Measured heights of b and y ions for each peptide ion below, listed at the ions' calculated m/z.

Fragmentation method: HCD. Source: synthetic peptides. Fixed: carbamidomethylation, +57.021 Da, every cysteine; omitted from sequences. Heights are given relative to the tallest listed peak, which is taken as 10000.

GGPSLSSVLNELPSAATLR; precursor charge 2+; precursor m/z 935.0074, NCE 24
715.410 <10000> = y7 / 1184.663 <5898> = y11 / 1071.579 <4399> = y10 / 828.494 <3201> = y8 / 1457.796 <3201> = y14 /
1154.605 <2400> = b12 / 957.536 <2000> = y9 / 1370.764 <1700> = y13 / 877.986 <1300> = y17 2+ / 1283.732 <1200> = y12 /
412.219 <1100> = b5 / 685.352 <1100> = b8 / 798.436 <1100> = b9 / 1041.521 <1100> = b11 / 460.288 <800> = y4 /
389.251 <700> = y3 / 499.251 <700> = b6 / 175.119 <500> = y1 / 586.283 <400> = b7 / 618.357 <400> = y6 /
912.479 <400> = b10 / 288.203 <300> = y2 / 299.135 <300> = b4 / 1480.764 <300> = b16 / 531.325 <200> = y5 /
785.944 <200> = y15 2+ / 1409.727 <200> = b15 / 1570.880 <200> = y15 / 1694.896 <200> = b18 / 906.497 <100> = y18 2+ /
1251.658 <100> = b13 / 1657.912 <100> = y16

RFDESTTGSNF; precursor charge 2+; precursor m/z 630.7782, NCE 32
981.427 <10000> = b9 / 736.326 <7598> = b6 / 837.374 <7598> = b7 / 894.395 <6802> = b8 / 166.086 <6299> = y1 /
1095.470 <5698> = b10 / 635.278 <3899> = b5 / 280.129 <3000> = y2 / 419.204 <2900> = b3 / 548.246 <2800> = b4 /
367.161 <800> = y3

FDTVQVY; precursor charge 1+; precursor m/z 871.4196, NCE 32
364.150 <10000> = b3 / 263.103 <5801> = b2 / 182.081 <4199> = y1 / 463.219 <2800> = b4 / 591.277 <1899> = b5 /
409.208 <900> = y3 / 690.346 <700> = b6 / 281.150 <500> = y2

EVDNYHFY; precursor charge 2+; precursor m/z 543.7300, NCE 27
858.342 <10000> = y6 / 629.272 <4199> = y4 / 466.208 <3701> = y3 / 743.315 <3000> = y5 / 182.081 <2200> = y1 /
229.118 <1400> = b2 / 429.674 <1400> = y6 2+ / 329.150 <1200> = y2 / 479.209 <500> = y7 2+ / 957.410 <400> = y7 /
372.161 <300> = y5 2+ / 758.310 <300> = b6 / 905.379 <200> = b7 / 344.145 <100> = b3

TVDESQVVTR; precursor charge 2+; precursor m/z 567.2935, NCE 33
933.464 <10000> = y8 / 689.394 <2100> = y6 / 201.123 <2000> = b2 / 818.437 <1801> = y7 / 175.119 <1000> = y1 /
474.303 <700> = y4 / 602.362 <700> = y5 / 276.167 <500> = y2 / 316.150 <500> = b3 / 375.235 <500> = y3

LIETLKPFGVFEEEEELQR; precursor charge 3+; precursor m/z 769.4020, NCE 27
1040.515 <10000> = y17 2+ / 227.175 <7998> = b2 / 932.432 <7402> = y7 / 803.389 <6401> = y6 / 674.347 <5601> = y5 /
1098.656 <4800> = b10 / 1061.475 <4500> = y8 / 545.304 <4199> = y4 / 303.178 <3501> = y2 / 416.262 <3401> = y3 /
175.119 <3301> = y1 / 1208.543 <2900> = y9 / 868.928 <2400> = y14 2+ / 975.994 <2000> = y16 2+ / 457.266 <1801> = b4 /
604.775 <1801> = y9 2+ / 1608.754 <1801> = y13 / 356.218 <1600> = b3 / 804.881 <1500> = y13 2+ / 999.587 <1500> = b9 /
570.350 <1400> = b5 / 925.470 <900> = y15 2+ / 1245.724 <900> = b11 / 1097.057 <800> = y18 2+ / 1374.767 <600> = b12 /
687.887 <500> = b12 2+ / 549.832 <400> = b10 2+ / 623.366 <400> = b11 2+ / 698.445 <400> = b6 / 466.720 <300> = y7 2+ /
531.241 <300> = y8 2+ / 752.408 <300> = b13 2+ / 816.930 <300> = b14 2+ / 942.566 <300> = b8 / 1364.633 <300> = y11 /
500.297 <200> = b9 2+ / 881.451 <200> = b15 2+ / 1307.611 <200> = y10 / 1503.809 <200> = b13

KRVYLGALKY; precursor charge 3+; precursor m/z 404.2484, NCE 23
551.319 <10000> = y5 / 182.081 <5601> = y1 / 330.713 <4500> = b5 2+ / 515.332 <3201> = b9 2+ / 423.260 <2500> = y3 /
901.562 <2200> = b8 / 310.176 <2000> = y2 / 494.297 <1700> = y4 / 394.742 <1500> = b7 2+ / 451.285 <1500> = b8 2+ /
547.335 <1300> = b4 / 276.163 <1100> = y5 2+ / 332.705 <1000> = y6 2+ / 788.478 <1000> = b7 / 274.171 <900> = b4 2+ /
664.403 <900> = y6 / 660.419 <800> = b5 / 247.652 <600> = y4 2+ / 541.821 <600> = y9 2+ / 359.224 <500> = b6 2+ /
384.272 <300> = b3 / 717.441 <300> = b6 / 285.203 <200> = b2

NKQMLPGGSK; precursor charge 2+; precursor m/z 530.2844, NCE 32
445.241 <10000> = y5 / 817.424 <6401> = y8 / 689.365 <5098> = y7 / 147.113 <4299> = y1 / 243.145 <2600> = b2 /
473.263 <2100> = y9 2+ / 371.204 <2000> = b3 / 558.325 <2000> = y6 / 615.328 <900> = b5 / 234.145 <800> = y2 /
348.188 <600> = y4

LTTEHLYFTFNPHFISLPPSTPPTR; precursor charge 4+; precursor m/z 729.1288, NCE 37
755.405 <10000> = y7 / 426.732 <5771> = y8 2+ / 470.272 <5771> = y4 / 658.352 <4614> = y6 / 801.391 <3269> = b13 2+ /
695.372 <3076> = b6 / 175.119 <2886> = y1 / 215.139 <2500> = b2 / 582.288 <2500> = b5 / 1367.663 <2500> = b11 /
373.219 <2307> = y3 / 571.320 <2307> = y5 / 378.206 <1923> = y7 2+ / 858.436 <1731> = b7 / 931.467 <1731> = b15 2+ /
235.640 <961> = y4 2+ / 852.457 <961> = y8 / 874.925 <961> = b14 2+ / 554.298 <769> = y15 3+ / 974.983 <769> = b16 2+ /
720.370 <577> = b18 3+ / 1253.620 <577> = b10

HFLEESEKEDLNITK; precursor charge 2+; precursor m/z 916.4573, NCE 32
285.135 <10000> = b2 / 1547.780 <4399> = y13 / 248.160 <2800> = y2 / 527.261 <2700> = b4 / 1244.543 <2600> = b10 /
847.928 <2500> = y14 2+ / 588.372 <2000> = y5 / 1305.653 <2000> = y11 / 1434.696 <1899> = y12 / 147.113 <1600> = y1 /
1694.848 <1600> = y14 / 1176.611 <1500> = y10 / 656.304 <1400> = b5 / 398.219 <1300> = b3 / 792.881 <1300> = b13 2+ /
1000.473 <1300> = b8 / 774.394 <1200> = y13 2+